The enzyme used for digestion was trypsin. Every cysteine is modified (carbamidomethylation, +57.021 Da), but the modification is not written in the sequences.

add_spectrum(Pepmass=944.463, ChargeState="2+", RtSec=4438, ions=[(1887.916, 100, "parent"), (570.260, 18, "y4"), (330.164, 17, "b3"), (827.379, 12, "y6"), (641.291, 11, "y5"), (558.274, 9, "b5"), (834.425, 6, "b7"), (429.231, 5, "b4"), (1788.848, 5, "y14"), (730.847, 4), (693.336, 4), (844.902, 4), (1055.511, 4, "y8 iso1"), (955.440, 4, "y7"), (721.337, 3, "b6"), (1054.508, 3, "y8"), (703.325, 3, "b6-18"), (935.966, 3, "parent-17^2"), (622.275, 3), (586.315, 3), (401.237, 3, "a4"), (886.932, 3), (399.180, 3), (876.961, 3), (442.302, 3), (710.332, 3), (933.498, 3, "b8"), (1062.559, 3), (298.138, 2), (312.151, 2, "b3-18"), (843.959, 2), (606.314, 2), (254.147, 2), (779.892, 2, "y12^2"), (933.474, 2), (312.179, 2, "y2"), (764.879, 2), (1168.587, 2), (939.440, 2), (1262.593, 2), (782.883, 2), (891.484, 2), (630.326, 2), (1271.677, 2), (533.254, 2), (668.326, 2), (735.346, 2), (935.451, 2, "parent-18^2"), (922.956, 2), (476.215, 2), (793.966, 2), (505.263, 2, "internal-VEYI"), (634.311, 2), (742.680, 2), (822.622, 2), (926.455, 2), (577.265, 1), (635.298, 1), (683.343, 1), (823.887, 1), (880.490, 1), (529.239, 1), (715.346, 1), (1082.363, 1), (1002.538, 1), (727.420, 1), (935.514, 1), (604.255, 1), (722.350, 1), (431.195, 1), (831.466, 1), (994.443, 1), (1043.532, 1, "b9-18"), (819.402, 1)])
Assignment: VTEVEYIVQWAEEHR
ID confidence: high, 99%
Modifications: none | Elemental formula: C85H126N22O27 | Measured neutral mass: 1886.911 Da | Order taken from the database: T2-E3, H14-R15